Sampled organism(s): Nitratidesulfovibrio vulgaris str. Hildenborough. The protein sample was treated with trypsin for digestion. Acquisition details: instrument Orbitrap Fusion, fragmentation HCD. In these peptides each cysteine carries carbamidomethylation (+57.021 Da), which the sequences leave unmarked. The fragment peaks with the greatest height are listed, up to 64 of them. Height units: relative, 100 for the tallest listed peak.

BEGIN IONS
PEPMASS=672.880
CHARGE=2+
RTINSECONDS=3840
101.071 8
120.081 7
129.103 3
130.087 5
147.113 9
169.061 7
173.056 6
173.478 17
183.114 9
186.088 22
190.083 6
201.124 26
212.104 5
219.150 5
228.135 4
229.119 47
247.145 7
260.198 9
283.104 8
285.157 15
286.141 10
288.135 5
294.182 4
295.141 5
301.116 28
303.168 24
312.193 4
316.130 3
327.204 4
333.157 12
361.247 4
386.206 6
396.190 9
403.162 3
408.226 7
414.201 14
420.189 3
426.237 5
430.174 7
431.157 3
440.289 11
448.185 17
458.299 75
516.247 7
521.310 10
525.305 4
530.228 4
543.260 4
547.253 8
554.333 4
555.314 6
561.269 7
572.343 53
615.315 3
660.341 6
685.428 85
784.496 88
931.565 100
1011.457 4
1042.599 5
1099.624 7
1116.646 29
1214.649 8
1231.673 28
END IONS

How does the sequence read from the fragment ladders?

The neutral mass calculated from the precursor m/z 672.880 and charge 2+ is 1343.745 Da.

The y-ion series, read from the C-terminus, with a start of 19.018 (water plus a proton):
y1 147.113: +128.095 = K
y2 260.198: +113.085 = L/I
y3 361.247: +101.049 = T
y4 458.299: +97.052 = P
y5 572.343: +114.044 = N
y6 685.428: +113.085 = L/I
y7 784.496: +99.068 = V
y8 931.565: +147.069 = F
y10 1116.646: +185.081 = a gap that may be A + N, or G + Q (this step gives no order)
y11 1231.673: +115.027 = D
Beyond the last y ion, up to the whole peptide (MH+): 113.08 = L/I

Starting from a proton (1.007), the b series reads from the N-terminus:
b2 229.119: +228.112 = a gap that may be D + L/I, or E + V, or M + P (this step gives no order)
b3 286.141: +57.022 = G
b4 414.201: +128.060 = Q
b5 561.269: +147.068 = F
b6 660.341: +99.072 = V

The peptide IDGQFVINPTIK is the match, with a theoretical mass of 1343.745 Da. The steps do not tell L from I, so the letters chosen there are not shown by the ladders.

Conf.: high, 99%
Explained peaks:
mz,ion
101.07,imm Q
120.08,imm F
129.10,y1-H2O
130.09,y1-NH3
147.11,y1
173.06,DG internal
186.09,GQ internal
201.12,a2
212.10,NP internal
219.15,FV-CO internal
228.14,IN internal
229.12,b2
247.15,FV internal
260.20,y2
286.14,b3
294.18,PTI-H2O internal
301.12,DGQ internal
312.19,PTI internal
327.20,VIN internal
333.16,GQF internal
361.25,y3
386.21,a4
396.19,b4-H2O
414.20,b4
426.24,INPT internal
440.29,y4-H2O
448.19,DGQF internal
458.30,y4
521.31,y9-H2O(2+)
543.26,b5-H2O
554.33,y5-H2O
555.31,y5-NH3
561.27,b5
572.34,y5
660.34,b6
685.43,y6
784.50,y7
931.57,y8
1042.60,y9-NH3
1099.62,y10-NH3
1116.65,y10
1214.65,y11-NH3
1231.67,y11